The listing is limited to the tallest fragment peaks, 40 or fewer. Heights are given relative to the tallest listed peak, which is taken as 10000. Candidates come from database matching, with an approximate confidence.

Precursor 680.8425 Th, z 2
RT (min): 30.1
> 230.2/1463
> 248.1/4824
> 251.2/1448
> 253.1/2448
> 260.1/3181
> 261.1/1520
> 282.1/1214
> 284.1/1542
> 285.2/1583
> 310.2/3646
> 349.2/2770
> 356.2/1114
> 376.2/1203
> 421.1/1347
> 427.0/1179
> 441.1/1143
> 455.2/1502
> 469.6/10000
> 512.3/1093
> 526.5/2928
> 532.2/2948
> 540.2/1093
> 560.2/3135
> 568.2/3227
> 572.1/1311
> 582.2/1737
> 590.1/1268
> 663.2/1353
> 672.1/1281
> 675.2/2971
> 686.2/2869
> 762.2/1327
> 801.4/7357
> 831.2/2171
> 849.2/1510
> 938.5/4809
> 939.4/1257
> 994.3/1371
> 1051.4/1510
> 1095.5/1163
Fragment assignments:
y2: 248.1
y3: 349.2
y4: 512.3
y6: 686.2
y7: 801.4
y8: 938.5
y8 2+: 469.6
y9: 1051.4
y9 2+: 526.5
b3: 310.2
b5: 560.2
b6: 675.2
b7: 762.2
b8: 849.2
y2-H2O: 230.2
y5-NH3: 582.2
b8-H2O: 831.2
b9-H2O: 994.3
b10-H2O: 1095.5
a3: 282.1
a5: 532.2
p-H2O 2+: 672.1
y8 isotope: 939.4
Leading candidate: [Gln->pyro-Glu]-QVVLHDSSYTTK (firm)
PTMs: cyclisation to pyroglutamate on the N-terminus | Formula: C60H93N15O21 | Explained intensity: 70% | Bonds covered: 8 of 11 | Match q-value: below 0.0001 | Protein match: Flagellar assembly factor FliW (fliW, P96503) | Precursor neutral mass: 1359.670 Da

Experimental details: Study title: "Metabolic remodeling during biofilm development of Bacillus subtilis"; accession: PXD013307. The sample under study is from Bacillus subtilis subsp. subtilis NCIB 3610 = ATCC 6051 = DSM 10. Time-resolved study of metabolic remodeling during pellicle biofilm development in Bacillus subtilis, combining metabolomics, transcriptomics and proteomics. Biofilm cells were sampled at time points from 8 to 32 hours of growth; these runs are proteomic analyses of late biofilm time points. Recorded for this sample: strain: NCIB 3610; material: pellicle biofilm cells; time: 28 h. Enzyme: trypsin. Fragmentation mode: HCD. Low-resolution MS/MS; allow 0.5 m/z on fragment masses.